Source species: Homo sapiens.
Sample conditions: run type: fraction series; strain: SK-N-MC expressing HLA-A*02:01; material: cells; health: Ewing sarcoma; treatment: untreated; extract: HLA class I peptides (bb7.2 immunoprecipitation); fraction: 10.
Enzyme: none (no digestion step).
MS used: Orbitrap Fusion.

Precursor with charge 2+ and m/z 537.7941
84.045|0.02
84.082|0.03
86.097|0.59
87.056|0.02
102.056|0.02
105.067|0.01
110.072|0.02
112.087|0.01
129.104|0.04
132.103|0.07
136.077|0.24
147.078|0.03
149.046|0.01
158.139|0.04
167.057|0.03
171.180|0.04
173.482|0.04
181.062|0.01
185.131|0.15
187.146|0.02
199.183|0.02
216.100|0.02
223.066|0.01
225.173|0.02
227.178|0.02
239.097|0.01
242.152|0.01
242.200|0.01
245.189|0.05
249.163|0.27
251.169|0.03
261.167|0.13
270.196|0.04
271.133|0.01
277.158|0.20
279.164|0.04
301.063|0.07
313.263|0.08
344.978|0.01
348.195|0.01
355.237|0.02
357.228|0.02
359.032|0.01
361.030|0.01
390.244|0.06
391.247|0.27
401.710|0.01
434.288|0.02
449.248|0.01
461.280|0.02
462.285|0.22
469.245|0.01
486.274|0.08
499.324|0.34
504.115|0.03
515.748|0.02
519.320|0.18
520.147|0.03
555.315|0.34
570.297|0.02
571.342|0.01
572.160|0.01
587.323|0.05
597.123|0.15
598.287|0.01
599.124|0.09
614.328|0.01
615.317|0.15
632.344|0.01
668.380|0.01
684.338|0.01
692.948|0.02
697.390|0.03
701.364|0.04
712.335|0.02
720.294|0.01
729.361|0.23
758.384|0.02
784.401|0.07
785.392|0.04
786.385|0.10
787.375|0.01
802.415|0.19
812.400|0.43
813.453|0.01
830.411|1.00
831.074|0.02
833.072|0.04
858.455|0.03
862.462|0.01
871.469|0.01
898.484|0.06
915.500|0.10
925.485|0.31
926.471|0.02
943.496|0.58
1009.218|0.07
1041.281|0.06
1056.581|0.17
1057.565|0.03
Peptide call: RLSEENTLL (prob. 0.99)
Mods: none
Chemical formula: C45H79N13O17
Theoretical neutral mass: 1073.5717 Da
Precursor mass error: +1.8 ppm
Organism: Homo sapiens
Fragment annotation: 84.045 -> imm. E-H2O, 86.097 -> imm. L/I, 87.056 -> imm. N, 102.056 -> imm. E, 112.087 -> imm. R-NH3, 132.103 -> y1, 216.100 -> int(NT), 227.178 -> y2-H2O, 242.200 -> a2, 245.189 -> y2, 270.196 -> b2, 357.228 -> b3, 469.245 -> b4-NH3, 486.274 -> b4, 587.323 -> a5, 598.287 -> b5-NH3, 615.317 -> b5, 701.364 -> a6, 712.335 -> b6-NH3, 729.361 -> b6, 802.415 -> a7, 812.400 -> b7-H2O, 830.411 -> b7, 915.500 -> a8, 925.485 -> b8-H2O, 926.471 -> b8-NH3, 943.496 -> b8